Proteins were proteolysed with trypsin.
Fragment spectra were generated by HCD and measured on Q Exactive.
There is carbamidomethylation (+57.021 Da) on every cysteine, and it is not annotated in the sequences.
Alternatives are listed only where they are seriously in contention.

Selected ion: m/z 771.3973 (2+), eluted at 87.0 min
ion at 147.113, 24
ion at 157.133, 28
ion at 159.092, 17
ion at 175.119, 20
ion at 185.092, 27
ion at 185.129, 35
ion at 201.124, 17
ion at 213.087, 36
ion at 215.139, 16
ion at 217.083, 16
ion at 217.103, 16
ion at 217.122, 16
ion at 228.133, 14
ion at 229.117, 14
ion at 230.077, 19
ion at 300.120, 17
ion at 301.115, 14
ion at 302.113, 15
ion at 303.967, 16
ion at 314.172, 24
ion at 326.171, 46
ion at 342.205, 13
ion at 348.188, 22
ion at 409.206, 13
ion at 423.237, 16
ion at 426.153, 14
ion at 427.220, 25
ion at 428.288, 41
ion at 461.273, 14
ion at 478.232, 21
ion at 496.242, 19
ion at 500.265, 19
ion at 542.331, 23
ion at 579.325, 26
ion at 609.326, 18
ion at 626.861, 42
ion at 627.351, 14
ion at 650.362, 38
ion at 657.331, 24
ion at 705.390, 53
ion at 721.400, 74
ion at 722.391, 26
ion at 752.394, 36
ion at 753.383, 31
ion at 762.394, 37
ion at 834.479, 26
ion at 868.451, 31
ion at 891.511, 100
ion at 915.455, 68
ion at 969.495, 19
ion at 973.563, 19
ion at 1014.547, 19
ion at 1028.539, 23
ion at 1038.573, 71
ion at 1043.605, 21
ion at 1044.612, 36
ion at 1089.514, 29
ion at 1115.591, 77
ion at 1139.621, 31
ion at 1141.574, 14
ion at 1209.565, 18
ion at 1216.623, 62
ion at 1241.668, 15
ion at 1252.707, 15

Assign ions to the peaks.
147.113  y1 +K
348.188  y3 +NS
461.273  y4 +I
752.394  y6 +YQ
915.455  y7 +Y
1028.539  y8 +I
1216.623  y10 +TS
213.087  b2 +DP
326.171  b3 +L
427.220  b4 +T
217.122  y2-NH3
409.206  b4-H2O
496.242  b5-H2O
609.326  b6-H2O
185.092  a2
762.394  parent-H2O++

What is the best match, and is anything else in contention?
DPLTSIYYQINSK
Conf.: confident
Other contenders: none close
Probable co-eluting peptide: ALEWVGGIDNDGDTYYNPALK (3+), giving b2 185.129, b3 314.172, y4 428.288, y5 542.331, y6 705.390, y7 868.451